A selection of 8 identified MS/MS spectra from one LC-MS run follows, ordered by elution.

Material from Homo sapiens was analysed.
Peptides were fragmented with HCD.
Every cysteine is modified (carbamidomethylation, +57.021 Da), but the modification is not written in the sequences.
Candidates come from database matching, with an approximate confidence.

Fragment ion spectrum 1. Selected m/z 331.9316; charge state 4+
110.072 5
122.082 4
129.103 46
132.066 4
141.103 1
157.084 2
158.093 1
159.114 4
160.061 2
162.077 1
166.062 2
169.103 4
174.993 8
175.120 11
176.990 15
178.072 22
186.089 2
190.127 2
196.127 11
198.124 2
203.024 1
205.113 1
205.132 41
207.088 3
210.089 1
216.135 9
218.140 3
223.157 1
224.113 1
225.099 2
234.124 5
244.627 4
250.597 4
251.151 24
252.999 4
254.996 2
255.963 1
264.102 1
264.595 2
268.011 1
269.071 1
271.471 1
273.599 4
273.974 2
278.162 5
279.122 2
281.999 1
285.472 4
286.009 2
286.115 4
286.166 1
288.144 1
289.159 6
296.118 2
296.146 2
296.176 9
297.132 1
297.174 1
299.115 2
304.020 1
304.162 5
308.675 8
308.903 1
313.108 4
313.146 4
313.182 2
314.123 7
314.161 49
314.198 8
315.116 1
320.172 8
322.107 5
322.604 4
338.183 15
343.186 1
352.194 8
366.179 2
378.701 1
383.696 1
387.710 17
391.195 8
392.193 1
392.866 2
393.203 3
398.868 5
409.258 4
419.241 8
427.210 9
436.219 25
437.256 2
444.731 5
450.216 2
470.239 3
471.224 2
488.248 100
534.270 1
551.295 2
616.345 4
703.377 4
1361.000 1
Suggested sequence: LHSVNASKPSER
Confidence: high, 99%
Modified residues: none
Calculated mass: 1323.6895 Da
Order not fixed by the main ion series: L1-H2
Peak identities:
110.072 → imm. H
158.093 → y1-NH3
175.120 → y1
186.089 → internal NA
198.124 → internal SK-H2O
207.088 → internal HS-H2O
216.135 → internal SK
223.157 → a2
225.099 → internal HS
244.627 → y4^2
251.151 → b2
304.162 → y2
308.675 → y5^2
320.172 → b3-H2O
338.183 → b3
343.186 → y6-H2O^2
352.194 → y6^2
378.701 → y7-H2O^2
387.710 → y7^2
391.195 → y3
409.258 → a4
419.241 → b4-H2O
436.219 → y8-NH3^2
437.256 → b4
444.731 → y8^2
470.239 → y4-H2O
471.224 → y4-NH3
488.248 → y4
534.270 → b5-NH3
551.295 → b5
616.345 → y5
703.377 → y6

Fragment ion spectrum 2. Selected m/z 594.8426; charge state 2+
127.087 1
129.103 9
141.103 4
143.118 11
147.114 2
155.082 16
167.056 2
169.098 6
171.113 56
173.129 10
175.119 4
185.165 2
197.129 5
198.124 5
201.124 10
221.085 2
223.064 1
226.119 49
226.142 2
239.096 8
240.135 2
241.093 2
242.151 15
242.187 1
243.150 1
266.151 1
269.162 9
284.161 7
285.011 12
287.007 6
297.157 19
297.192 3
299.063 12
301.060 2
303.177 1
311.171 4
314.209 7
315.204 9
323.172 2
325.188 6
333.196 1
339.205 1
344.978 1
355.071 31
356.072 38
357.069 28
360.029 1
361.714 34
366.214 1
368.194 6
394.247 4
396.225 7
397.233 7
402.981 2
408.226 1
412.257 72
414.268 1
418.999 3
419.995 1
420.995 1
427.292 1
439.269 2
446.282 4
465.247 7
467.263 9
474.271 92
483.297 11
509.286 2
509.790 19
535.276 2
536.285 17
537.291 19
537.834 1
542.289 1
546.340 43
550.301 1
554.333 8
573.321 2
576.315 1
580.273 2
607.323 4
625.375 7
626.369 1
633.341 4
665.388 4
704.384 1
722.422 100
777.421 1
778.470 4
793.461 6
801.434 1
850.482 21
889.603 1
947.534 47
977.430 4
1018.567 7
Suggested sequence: VAAPGAPAAAPPAK
Confidence: high, 99%
Modified residues: none
Calculated mass: 1187.6663 Da
Order not fixed by the main ion series: V1-A2, P12-A13
Peak identities:
127.087 → internal PG-CO
129.103 → y1-H2O
141.103 → internal AP-CO
143.118 → a2
147.114 → y1
155.082 → internal PG
169.098 → internal AP
171.113 → b2
201.124 → y2-NH3
226.119 → internal APG
240.135 → internal AAP
242.151 → b3
266.151 → internal APP
297.157 → internal AAPG
297.192 → y3-H2O
311.171 → internal APAA
315.204 → y3
323.172 → internal PGAP
339.205 → b4
361.714 → y8^2
394.247 → y4-H2O
396.225 → b5
397.233 → y9^2
408.226 → internal PAAAP
412.257 → y4
439.269 → a6
465.247 → internal PGAPAA
467.263 → b6
474.271 → y11^2
483.297 → y5
509.790 → y12^2
554.333 → y6
625.375 → y7
722.422 → y8
777.421 → b10
793.461 → y9
850.482 → y10
947.534 → y11
1018.567 → y12

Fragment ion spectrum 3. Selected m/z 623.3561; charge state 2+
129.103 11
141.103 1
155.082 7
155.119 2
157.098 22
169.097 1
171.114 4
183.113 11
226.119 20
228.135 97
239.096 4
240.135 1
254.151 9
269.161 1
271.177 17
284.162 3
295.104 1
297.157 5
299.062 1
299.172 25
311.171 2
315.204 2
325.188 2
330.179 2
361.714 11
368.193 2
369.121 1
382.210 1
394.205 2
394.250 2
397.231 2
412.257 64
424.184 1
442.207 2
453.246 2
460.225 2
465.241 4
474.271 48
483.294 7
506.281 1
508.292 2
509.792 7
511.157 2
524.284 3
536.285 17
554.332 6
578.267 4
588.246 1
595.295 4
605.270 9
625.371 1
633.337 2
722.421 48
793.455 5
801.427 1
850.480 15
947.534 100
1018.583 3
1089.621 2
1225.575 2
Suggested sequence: GVAAPGAPAAAPPAK
Confidence: high, 99%
Modified residues: none
Calculated mass: 1244.6877 Da
Order not fixed by the main ion series: G1-V2, P13-K15
Peak identities:
129.103 → a2
141.103 → internal AP-CO
155.082 → internal PG
157.098 → b2
169.097 → internal AP
171.114 → internal VA
226.119 → internal APG
228.135 → b3
240.135 → internal AAP
271.177 → a4
297.157 → internal AAPG
299.172 → b4
311.171 → internal APAA
315.204 → y3
361.714 → y8^2
397.231 → y9^2
412.257 → y4
453.246 → b6
474.271 → y11^2
483.294 → y5
509.792 → y12^2
524.284 → b7
554.332 → y6
625.371 → y7
722.421 → y8
793.455 → y9
850.480 → y10
947.534 → y11

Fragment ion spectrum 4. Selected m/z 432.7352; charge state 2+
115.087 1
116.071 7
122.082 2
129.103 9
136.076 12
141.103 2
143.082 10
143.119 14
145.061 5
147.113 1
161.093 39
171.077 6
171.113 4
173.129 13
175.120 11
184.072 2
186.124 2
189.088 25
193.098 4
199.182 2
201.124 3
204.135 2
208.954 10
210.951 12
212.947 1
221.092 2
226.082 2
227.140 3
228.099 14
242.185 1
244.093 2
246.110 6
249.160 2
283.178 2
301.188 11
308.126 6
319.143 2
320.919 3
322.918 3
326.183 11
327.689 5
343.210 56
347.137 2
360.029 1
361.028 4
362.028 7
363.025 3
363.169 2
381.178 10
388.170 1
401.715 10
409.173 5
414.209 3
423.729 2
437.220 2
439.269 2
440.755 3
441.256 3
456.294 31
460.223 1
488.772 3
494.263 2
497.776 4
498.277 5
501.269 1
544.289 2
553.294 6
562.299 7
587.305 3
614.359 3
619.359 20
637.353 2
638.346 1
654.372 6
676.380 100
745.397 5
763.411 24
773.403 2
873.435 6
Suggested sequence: TSGYIPAR
Confidence: high, 99%
Modified residues: none
Calculated mass: 863.4501 Da
Order not fixed by the main ion series: P6-A7
Peak identities:
136.076 → imm. Y
145.061 → internal SG
161.093 → a2
171.077 → b2-H2O
175.120 → y1
189.088 → b2
193.098 → internal GY-CO
221.092 → internal GY
228.099 → b3-H2O
246.110 → b3
308.126 → internal SGY
326.183 → y3-NH3
343.210 → y3
381.178 → a4
409.173 → b4
423.729 → precursor-H2O^2
439.269 → y4-NH3
456.294 → y4
619.359 → y5
676.380 → y6
745.397 → y7-H2O
763.411 → y7

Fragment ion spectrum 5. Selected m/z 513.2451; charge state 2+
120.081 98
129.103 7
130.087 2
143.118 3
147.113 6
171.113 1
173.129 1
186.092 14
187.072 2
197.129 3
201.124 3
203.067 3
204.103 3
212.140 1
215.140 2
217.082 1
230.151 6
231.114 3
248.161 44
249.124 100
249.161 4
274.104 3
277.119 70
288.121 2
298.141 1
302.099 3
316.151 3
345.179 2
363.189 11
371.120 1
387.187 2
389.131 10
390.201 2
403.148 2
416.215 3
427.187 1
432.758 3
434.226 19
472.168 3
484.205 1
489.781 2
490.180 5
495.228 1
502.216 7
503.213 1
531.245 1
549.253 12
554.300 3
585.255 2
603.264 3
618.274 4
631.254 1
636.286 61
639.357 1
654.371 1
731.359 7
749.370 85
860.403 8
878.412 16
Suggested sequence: FEISDADTK
Confidence: high, 99%
Modified residues: none
Calculated mass: 1024.4713 Da
Order not fixed by the main ion series: none
Peak identities:
120.081 → imm. F
129.103 → y1-H2O
130.087 → y1-NH3
147.113 → y1
173.129 → internal IS-CO
187.072 → internal DA
201.124 → internal IS
203.067 → internal SD
217.082 → internal DT
230.151 → y2-H2O
248.161 → y2
249.124 → a2
274.104 → internal SDA
277.119 → b2
288.121 → internal ADT
298.141 → internal ISD-H2O
302.099 → internal DAD
316.151 → internal ISD
345.179 → y3-H2O
363.189 → y3
387.187 → internal ISDA
389.131 → internal SDAD
390.201 → b3
403.148 → internal DADT
416.215 → y4-H2O
434.226 → y4
531.245 → y5-H2O
549.253 → y5
618.274 → y6-H2O
636.286 → y6
731.359 → y7-H2O
749.370 → y7
860.403 → y8-H2O
878.412 → y8

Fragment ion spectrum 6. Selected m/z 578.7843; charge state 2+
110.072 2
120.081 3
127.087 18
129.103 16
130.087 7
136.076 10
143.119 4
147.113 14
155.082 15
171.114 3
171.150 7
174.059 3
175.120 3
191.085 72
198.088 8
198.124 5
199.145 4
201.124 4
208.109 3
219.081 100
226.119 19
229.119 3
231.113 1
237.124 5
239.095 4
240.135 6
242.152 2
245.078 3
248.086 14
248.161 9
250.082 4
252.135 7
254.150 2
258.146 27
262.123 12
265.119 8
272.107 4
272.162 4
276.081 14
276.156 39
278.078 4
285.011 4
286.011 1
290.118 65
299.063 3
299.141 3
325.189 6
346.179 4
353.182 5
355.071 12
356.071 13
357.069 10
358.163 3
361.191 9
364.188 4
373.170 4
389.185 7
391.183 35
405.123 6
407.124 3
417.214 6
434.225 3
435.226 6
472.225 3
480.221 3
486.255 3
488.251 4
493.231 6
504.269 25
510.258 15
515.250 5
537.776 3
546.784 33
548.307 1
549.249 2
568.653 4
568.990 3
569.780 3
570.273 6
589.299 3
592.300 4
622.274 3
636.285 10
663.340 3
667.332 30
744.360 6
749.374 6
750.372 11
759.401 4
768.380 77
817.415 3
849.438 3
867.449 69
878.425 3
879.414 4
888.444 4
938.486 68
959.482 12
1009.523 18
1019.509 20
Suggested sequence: M(ox)AAVTYIDEK
Confidence: high, 99%
Modified residues: oxidation on M1
Calculated mass: 1155.5482 Da
Order not fixed by the main ion series: none
Peak identities:
129.103 → y1-H2O
130.087 → y1-NH3
136.076 → imm. Y
143.119 → internal AV-CO
147.113 → y1
155.082 → b2-CH4SO
171.114 → internal AV
191.085 → a2
201.124 → internal VT
219.081 → b2
226.119 → b3-CH4SO
229.119 → internal ID
237.124 → internal TY-CO
242.152 → internal AAV
245.078 → internal DE
254.150 → internal AVT-H2O
258.146 → y2-H2O
262.123 → a3
265.119 → internal TY
272.107 → b3-H2O
272.162 → internal AVT
276.156 → y2
290.118 → b3
325.189 → b4-CH4SO
346.179 → internal VTY-H2O
358.163 → internal IDE
361.191 → a4
364.188 → internal VTY
373.170 → y3-H2O
389.185 → b4
391.183 → y3
434.225 → y7^2
435.226 → internal AVTY
472.225 → b5-H2O
486.255 → y4-H2O
493.231 → internal TYID
504.269 → y4
546.784 → precursor-CH4SO^2
569.780 → precursor-H2O^2
570.273 → precursor-NH3^2
589.299 → b6-CH4SO
667.332 → y5
750.372 → y6-H2O
768.380 → y6
817.415 → b8-CH4SO
849.438 → y7-H2O
867.449 → y7
938.486 → y8
1009.523 → y9

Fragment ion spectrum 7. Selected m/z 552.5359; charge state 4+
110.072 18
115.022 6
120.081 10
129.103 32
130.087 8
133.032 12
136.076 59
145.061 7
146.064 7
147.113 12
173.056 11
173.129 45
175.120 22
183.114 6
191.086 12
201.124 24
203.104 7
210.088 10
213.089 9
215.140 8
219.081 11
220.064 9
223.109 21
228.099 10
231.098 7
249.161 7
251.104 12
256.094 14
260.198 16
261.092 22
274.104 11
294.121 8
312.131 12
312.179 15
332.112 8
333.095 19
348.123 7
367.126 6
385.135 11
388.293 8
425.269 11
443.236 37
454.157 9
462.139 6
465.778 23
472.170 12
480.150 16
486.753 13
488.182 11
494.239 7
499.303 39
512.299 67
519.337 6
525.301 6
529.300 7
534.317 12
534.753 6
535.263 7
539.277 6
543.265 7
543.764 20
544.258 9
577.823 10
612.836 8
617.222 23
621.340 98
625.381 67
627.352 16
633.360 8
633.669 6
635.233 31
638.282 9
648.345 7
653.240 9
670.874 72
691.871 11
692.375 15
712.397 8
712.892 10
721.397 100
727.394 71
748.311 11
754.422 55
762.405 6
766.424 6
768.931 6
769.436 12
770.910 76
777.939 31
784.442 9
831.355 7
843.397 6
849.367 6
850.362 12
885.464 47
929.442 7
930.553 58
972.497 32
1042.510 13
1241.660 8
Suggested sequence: DGTESYLTVSSHPNSLMKKI
Confidence: high, 99%
Modified residues: none
Calculated mass: 2206.0940 Da
Order not fixed by the main ion series: D1-G2, E4-Y6, S11-H12, P13-L16, K19-I20
Peak identities:
110.072 → imm. H
136.076 → imm. Y
145.061 → a2
173.056 → b2
256.094 → b3-H2O
260.198 → y2
274.104 → b3
294.121 → internal SSH-H2O
312.131 → internal SSH
385.135 → b4-H2O
388.293 → y3
465.778 → y8^2
472.170 → b5-H2O
519.337 → y4
525.301 → y9-H2O^2
543.265 → internal PNSLM
577.823 → y10^2
621.340 → y11^2
635.233 → b6-H2O
653.240 → b6
670.874 → y12^2
712.397 → y13-H2O^2
712.892 → y13-H2O^2 13C
721.397 → y13^2
748.311 → b7-H2O
768.931 → y14-H2O^2
769.436 → y14-H2O^2 13C
777.939 → y14^2
849.367 → b8-H2O
930.553 → y8

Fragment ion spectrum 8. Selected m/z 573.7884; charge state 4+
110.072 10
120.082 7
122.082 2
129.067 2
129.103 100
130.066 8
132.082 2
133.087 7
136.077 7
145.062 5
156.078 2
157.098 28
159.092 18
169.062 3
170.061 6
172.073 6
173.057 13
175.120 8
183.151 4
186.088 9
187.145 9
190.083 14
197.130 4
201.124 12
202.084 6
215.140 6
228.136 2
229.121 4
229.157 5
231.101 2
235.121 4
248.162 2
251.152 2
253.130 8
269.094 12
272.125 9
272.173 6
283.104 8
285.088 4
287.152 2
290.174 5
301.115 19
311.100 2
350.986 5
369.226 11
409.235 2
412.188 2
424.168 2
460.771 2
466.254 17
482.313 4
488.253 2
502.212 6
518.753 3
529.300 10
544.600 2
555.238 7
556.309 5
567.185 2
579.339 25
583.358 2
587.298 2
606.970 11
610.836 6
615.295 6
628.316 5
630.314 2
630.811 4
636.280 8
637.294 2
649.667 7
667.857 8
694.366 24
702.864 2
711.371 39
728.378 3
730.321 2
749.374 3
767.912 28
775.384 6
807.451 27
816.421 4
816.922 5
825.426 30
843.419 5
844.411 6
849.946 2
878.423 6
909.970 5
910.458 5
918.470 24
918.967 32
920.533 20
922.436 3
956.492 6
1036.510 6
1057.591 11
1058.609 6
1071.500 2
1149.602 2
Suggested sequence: GVDGQWDLSNYHLLDLGRPH
Confidence: high, 99%
Modified residues: none
Calculated mass: 2291.1083 Da
Order not fixed by the main ion series: G1-V2, G4-Q5
Peak identities:
110.072 → imm. H
129.103 → a2
136.077 → imm. Y
145.062 → internal DG-CO
156.078 → y1
157.098 → b2
159.092 → imm. W
173.057 → internal DG
186.088 → internal GQ
201.124 → internal LS
202.084 → internal SN
229.121 → internal DL
235.121 → y2-H2O
251.152 → internal HL
253.130 → y2
272.125 → b3
290.174 → y5^2
301.115 → internal DGQ
409.235 → y3
460.771 → y8^2
466.254 → y4
529.300 → y9^2
579.339 → y5
610.836 → y10^2
667.857 → y11^2
694.366 → y6
702.864 → y12-NH3^2
711.371 → y12^2
767.912 → y13^2
807.451 → y7
816.421 → y14-H2O^2
816.922 → y14-NH3^2
825.426 → y14^2
918.470 → y15^2
918.967 → y15^2 13C
920.533 → y8
1057.591 → y9